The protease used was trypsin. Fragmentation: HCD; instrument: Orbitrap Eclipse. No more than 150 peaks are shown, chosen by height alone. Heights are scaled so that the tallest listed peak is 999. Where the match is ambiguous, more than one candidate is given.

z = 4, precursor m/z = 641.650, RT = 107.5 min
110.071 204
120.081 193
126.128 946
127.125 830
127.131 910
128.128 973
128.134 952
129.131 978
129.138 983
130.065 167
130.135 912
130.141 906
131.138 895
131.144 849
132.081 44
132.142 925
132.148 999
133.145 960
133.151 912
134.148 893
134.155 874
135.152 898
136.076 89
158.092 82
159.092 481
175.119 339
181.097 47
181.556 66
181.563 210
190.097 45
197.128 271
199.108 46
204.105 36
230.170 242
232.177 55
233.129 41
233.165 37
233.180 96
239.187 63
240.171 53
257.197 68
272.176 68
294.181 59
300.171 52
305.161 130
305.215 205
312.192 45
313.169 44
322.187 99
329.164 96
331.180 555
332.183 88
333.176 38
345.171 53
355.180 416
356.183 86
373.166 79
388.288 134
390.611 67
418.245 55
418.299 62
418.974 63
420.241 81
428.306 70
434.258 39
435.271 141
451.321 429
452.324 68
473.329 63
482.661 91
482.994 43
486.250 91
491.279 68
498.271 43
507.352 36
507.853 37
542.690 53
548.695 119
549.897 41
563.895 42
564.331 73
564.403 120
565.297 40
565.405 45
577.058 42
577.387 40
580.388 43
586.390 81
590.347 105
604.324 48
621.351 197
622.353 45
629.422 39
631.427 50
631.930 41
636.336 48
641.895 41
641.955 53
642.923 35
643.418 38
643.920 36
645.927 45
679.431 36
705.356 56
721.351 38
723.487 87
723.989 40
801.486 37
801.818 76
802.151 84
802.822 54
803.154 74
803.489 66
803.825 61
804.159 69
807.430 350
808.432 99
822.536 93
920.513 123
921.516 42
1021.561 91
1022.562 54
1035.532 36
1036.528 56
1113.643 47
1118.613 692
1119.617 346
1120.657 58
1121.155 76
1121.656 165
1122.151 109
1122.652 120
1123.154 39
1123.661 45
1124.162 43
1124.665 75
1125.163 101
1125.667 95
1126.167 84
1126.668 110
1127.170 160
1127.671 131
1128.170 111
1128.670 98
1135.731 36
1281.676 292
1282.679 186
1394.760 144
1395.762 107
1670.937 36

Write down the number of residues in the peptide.
A total of 12 residues.

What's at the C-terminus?
Arginine, written R.

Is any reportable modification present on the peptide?
Reportable modification: yes; a TMTpro tag on the N-terminus, a TMTpro tag on K1 and a TMTpro tag on K2.

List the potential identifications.
[TMTpro]-K[TMTpro]K[TMTpro]IYPTIWWLFR
Est. probability: 99%

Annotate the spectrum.
120.081  imm. F
126.128  reporter ion
127.125  reporter ion
127.131  reporter ion
128.128  reporter ion
128.134  reporter ion
129.131  reporter ion
129.138  reporter ion
130.135  reporter ion
130.141  reporter ion
131.138  reporter ion
131.144  reporter ion
132.142  reporter ion
132.148  reporter ion
133.145  reporter ion
133.151  reporter ion
134.148  reporter ion
134.155  reporter ion
135.152  reporter ion
136.076  imm. Y
158.092  y1-NH3
159.092  imm. W
175.119  y1
181.097  int PT-H2O
199.108  int PT
272.176  int IW-CO
294.181  int PTI-H2O
300.171  int IW
305.161  y2-NH3
305.215  tag ion
312.192  int PTI
322.187  y2
345.171  int WW-CO
373.166  int WW
390.611  b2^3+
418.245  y3-NH3
428.306  b3^3+
435.271  y3
482.661  b4^3+
482.994  b4^3+ isotope
486.250  int IWW
498.271  int PTIW
548.695  b6^3+
586.390  b7^3+
604.324  y4-NH3
621.351  y4
622.353  y4 isotope
723.487  b4^2+
723.989  b4^2+ isotope
807.430  y5
808.432  y5 isotope
822.536  b6^2+
920.513  y6
921.516  y6 isotope
1021.561  y7
1022.562  y7 isotope
1118.613  y8
1119.617  y8 isotope
1281.676  y9
1282.679  y9 isotope
1394.760  y10
1395.762  y10 isotope

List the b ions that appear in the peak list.
b2, b3, b4, b6 and b7.